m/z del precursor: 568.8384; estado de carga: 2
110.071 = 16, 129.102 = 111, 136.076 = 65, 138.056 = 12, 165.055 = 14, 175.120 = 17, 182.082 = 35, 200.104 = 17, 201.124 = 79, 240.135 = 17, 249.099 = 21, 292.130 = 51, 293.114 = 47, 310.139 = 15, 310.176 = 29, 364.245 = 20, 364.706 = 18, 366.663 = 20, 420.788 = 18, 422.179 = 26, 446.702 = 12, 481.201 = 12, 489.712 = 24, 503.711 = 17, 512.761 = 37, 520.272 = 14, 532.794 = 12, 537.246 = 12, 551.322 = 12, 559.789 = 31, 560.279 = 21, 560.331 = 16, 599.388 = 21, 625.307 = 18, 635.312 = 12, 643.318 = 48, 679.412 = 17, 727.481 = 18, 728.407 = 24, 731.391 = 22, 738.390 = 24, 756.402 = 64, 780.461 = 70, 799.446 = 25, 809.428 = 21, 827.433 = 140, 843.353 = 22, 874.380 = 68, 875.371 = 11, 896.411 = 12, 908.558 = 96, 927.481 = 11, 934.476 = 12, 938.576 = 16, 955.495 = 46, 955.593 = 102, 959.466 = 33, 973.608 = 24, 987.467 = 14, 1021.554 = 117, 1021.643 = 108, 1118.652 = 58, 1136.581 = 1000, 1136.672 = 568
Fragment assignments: 182.082 (y1), 310.176 (y2), 551.322 (y4), 679.412 (y5), 780.461 (y6), 908.558 (y7), 1021.643 (y8), 955.593 (b8), 938.576 (b8-NH3), 201.124 (a2), 560.331 (precursor-NH3++), 1136.672 (precursor), 136.076 (Imm-Y)
Peptide call: DLKTKIQKY
Match probability: 0.99
Formula: C52H89N13O15 | Theoretical neutral mass: 1135.6601 Da | Precursor error: +1.9 ppm | Share of listed intensity explained: 33% | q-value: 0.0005 | Measured neutral mass: 1135.662 Da | Order not shown by the fragments: I6-Q7
Probable co-eluting peptide: ETRQQLAQY/2 at m/z 568.79, with 310.139 (y2), 643.318 (b5), 756.402 (b6), 827.433 (b7), 955.495 (b8)

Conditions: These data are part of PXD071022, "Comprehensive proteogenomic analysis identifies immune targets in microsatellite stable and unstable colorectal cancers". The sample was taken from Homo sapiens. Conditions of this sample: material: primary tumor tissue (colon); clinical group: colorectal adenocarcinoma; extract: HLA class I peptides (W6/32 immunoprecipitation). Take into account that no protease digestion was applied to these peptides. The mass spectrometer used for acquisition was Orbitrap Ascend.